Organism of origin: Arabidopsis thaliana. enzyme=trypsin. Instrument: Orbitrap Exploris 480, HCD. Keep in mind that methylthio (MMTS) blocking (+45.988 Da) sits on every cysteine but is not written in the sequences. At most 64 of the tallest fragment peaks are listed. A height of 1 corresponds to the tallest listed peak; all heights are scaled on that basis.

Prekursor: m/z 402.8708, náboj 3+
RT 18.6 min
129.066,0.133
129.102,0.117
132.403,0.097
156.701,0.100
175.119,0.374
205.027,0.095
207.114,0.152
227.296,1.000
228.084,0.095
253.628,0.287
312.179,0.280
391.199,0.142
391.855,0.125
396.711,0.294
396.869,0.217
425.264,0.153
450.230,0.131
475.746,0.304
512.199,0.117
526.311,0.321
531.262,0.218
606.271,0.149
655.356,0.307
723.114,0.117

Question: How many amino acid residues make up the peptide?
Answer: 10 residues.

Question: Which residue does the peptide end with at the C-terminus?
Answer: Arginine, symbol R.

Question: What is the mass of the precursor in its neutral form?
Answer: Mass (neutral) 1205.591 Da, computed as (m/z − 1.00728) × 3.

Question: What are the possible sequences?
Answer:
1. QQGTHETLHR, 99%

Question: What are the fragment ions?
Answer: 175.119 y1, 526.311 y4, 655.356 y5, 475.746 y8++, 396.711 y6++, 312.179 y2, 531.262 y9-NH3++, 396.869 parent-H2O+++, 425.264 y3